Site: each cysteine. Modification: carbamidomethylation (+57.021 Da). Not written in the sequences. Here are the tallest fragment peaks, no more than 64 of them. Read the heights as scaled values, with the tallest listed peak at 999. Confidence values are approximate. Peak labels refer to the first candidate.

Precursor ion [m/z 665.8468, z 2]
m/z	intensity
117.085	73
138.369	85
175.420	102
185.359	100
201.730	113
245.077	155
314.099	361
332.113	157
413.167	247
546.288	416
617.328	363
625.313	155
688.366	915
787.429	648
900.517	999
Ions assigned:
245.077,b2
314.099,b3-H2O
332.113,b3
413.167,b4-H2O
546.288,y6
617.328,y7
625.313,b6-H2O
688.366,y8
787.429,y9
900.517,y10
Proposed peptide: DESVLVAAPTGSGK
Reliability: confident, 99%
Modifications: none | Chemical formula: C56H95N15O22 | Explained intensity: 90% | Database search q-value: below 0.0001 | Protein match: ATP-dependent RNA helicase DbpA (dbpA1, A0A0D8FXK7) | Location: 29-42 | Species: Ferrimicrobium acidiphilum | Residues whose order the peaks leave open: D1-E2, P9-K14

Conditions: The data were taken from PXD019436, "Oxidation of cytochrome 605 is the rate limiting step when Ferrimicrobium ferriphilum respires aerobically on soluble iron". The sample is from Ferrimicrobium acidiphilum DSM 19497. Digest: trypsin. Setup: Orbitrap Fusion, HCD.